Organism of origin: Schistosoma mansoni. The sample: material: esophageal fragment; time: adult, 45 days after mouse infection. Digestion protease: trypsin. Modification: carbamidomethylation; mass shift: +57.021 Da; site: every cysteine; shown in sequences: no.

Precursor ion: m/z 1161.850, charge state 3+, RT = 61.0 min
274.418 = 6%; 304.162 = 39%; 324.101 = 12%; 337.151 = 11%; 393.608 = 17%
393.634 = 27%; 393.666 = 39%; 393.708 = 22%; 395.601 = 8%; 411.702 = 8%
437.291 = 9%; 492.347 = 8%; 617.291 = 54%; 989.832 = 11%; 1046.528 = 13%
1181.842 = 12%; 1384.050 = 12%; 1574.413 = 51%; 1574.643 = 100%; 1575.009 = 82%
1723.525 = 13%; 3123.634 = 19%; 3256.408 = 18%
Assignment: YCQPQLYSGQWNELESHEENLNFPTDER [60%]
Interpreted peaks: y2 304.162, b2 324.101, y5 617.291